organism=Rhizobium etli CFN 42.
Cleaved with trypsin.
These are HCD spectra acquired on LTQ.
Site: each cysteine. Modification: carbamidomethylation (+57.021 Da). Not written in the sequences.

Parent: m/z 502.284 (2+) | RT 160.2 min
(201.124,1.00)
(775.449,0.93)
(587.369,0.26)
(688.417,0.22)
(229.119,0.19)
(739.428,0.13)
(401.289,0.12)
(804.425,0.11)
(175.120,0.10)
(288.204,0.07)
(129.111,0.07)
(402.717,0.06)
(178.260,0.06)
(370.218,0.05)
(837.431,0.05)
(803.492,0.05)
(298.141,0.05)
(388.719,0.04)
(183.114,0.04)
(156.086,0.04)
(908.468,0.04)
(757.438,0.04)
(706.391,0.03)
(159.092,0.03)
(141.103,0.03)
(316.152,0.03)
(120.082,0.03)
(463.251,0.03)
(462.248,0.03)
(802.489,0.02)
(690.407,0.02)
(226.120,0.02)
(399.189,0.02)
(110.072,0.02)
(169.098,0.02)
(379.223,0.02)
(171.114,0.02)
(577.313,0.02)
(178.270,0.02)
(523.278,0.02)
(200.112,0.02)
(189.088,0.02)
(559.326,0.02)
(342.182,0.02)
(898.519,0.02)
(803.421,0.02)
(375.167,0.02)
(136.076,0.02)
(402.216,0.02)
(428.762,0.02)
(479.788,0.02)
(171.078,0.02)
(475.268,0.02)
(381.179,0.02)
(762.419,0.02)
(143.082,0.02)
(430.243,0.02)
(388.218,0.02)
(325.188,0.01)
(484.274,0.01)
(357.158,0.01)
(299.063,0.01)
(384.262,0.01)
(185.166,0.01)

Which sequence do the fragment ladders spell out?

From precursor m/z 502.284 and charge 2+, the neutral mass comes to 1002.553 Da.

We read the y series from the C-terminus, starting from water plus a proton (19.018):
y1 175.120: +156.102 = R
y2 288.204: +113.084 = L/I
y3 401.289: +113.085 = L/I
y4 587.369: +186.080 = W
y5 688.417: +101.048 = T
y6 775.449: +87.032 = S
From the final y ion to the full peptide (MH+): 228.11 = maybe D + L/I, or E + V, or M + P; order not shown

The b ladder begins at 1.007 (a proton) and is read from the N-terminus:
b2 229.119: +228.112 = maybe D + L/I, or E + V, or M + P; order not shown
b3 316.152: +87.033 = S

Together the steps give <228.112>STWLLR, with each open stretch written as its mass. Each L may be isoleucine.

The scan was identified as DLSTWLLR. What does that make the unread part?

The gap of 228.112 is DL, calculated 228.111.
Its calculated mass is 1002.550 Da, and the precursor gives 1002.553.

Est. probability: 99%
Annotated peaks: 201.124 (a2+) | 775.449 (y6+) | 587.369 (y4+) | 688.417 (y5+) | 229.119 (b2+) | 401.289 (y3+) | 175.120 (y1+) | 288.204 (y2+) | 298.141 (b3-H2O+) | 757.438 (y6-H2O+) | 159.092 (imm. W) | 316.152 (b3+) | 399.189 (b4-H2O+) | 379.223 (y6-H2O++) | 189.088 (internal-ST) | 375.167 (internal-STW) | 171.078 (internal-ST-H2O) | 357.158 (internal-STW-H2O) | 384.262 (y3-NH3+)